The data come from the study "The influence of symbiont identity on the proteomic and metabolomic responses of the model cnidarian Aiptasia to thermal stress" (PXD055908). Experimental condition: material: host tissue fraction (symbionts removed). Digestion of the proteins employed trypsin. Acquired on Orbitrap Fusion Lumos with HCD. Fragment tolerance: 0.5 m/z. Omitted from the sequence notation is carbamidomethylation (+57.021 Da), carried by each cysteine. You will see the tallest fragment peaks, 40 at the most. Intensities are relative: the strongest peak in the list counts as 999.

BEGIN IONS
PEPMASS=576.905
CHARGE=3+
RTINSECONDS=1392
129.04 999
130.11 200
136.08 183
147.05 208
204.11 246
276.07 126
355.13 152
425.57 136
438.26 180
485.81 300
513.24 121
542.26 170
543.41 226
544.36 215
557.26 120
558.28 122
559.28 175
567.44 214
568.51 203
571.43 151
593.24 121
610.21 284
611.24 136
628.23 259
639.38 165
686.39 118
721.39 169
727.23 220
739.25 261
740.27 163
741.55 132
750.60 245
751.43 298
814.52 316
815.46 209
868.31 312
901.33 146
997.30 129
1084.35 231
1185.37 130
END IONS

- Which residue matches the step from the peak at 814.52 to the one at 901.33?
  gap=86.81; residue=serine (S); residue mass=87.03

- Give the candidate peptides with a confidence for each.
  CAGYCDTSSVATHGDK
Probability: 99%
Other candidates: none

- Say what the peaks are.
  129.04  y1-18
136.08  imm Y
147.05  y1
204.11  a2
438.26  y4-18
542.26  b10-18(2+)
557.26  y5
559.28  y11(2+)
610.21  y6-18
611.24  y6-18 13C
628.23  y6
639.38  y12(2+)
727.23  y7 or b6
814.52  y8
815.46  y8 13C
901.33  y9

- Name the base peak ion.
  The peak at m/z 129.04 comes from y1-18, that is, the last residue (K), charge 1+ after loss of water.